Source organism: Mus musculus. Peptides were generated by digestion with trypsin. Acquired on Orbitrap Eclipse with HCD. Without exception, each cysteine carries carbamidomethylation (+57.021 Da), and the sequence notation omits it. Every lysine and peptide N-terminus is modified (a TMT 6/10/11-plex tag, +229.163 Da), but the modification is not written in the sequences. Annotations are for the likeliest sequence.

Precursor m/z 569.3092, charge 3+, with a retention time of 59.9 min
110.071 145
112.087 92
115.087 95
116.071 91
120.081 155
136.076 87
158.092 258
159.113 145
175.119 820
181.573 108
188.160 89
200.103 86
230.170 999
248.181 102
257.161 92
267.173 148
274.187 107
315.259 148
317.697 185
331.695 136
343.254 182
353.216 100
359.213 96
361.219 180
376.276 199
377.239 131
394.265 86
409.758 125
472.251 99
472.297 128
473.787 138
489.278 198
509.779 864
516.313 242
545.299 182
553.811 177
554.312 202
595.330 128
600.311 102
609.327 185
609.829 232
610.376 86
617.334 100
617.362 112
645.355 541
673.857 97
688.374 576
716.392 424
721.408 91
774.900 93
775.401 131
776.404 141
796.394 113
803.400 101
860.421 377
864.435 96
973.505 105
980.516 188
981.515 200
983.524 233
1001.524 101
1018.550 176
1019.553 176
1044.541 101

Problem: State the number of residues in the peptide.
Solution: Length: 13 residues.

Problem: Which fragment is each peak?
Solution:
175.119,y1 +R
274.187,y2 +V
361.219,y3 +S
489.278,y4 +Q
617.334,y5 +Q
688.374,y6 +A
803.400,y7 +D
860.421,y8 +G
973.505,y9 +L
1044.541,y10 +A
377.239,b1 +F
267.173,b2++ +R
331.695,b3++ +E
1018.550,b7
509.779,b7++
545.299,b8++ +A
609.327,b9++ +Q
158.092,y1-NH3
257.161,y2-NH3
472.251,y4-NH3
600.311,y5-NH3
516.313,b2-NH3
645.355,b3-NH3
716.392,b4-NH3
1001.524,b7-NH3
200.103,AQ internal
112.087,imm R-NH3
120.081,imm F
230.170,tag ion
609.829,b9++ isotope
1019.553,b7 isotope

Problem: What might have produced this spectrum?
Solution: FREALGDAQQSVR
Assignment confidence: 99%

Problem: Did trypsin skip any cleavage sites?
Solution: The missed-cleavage count is 1, with no cut after R2.